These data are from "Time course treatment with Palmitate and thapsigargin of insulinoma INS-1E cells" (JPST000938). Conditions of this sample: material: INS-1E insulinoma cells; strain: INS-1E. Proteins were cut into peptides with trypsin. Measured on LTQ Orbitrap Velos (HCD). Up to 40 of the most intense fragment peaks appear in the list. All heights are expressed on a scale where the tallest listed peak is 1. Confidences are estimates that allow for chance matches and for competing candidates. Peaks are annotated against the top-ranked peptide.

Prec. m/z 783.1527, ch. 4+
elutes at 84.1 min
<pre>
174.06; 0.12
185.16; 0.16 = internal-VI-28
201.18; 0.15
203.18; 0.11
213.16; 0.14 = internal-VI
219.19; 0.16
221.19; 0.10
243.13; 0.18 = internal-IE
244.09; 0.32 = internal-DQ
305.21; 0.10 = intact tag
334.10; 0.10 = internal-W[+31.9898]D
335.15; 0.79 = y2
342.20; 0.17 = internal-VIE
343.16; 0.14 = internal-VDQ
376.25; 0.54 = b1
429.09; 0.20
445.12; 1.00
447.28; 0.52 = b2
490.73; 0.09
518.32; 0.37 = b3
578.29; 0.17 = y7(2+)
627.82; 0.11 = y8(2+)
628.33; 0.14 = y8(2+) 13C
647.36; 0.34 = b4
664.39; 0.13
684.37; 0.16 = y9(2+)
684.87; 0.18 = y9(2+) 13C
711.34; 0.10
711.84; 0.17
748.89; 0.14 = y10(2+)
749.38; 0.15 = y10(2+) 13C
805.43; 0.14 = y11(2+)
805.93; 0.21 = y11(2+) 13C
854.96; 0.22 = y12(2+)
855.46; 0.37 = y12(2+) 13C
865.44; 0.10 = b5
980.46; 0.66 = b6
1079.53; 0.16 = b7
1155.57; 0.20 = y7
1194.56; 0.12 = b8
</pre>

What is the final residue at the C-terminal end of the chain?
Residue: arginine (R).

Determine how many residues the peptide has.
The peptide is 22 residues long.

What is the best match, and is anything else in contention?
1) [+304.2054]-AAAEW[+31.9898]DVDQVVIELVGSK[+304.2054]EDC[+57.0215]R: 90%

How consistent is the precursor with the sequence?
The mass error is -3.0 ppm, as the calculated m/z is 783.1550.

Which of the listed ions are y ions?
y2, y7, y8, y9, y10, y11 and y12.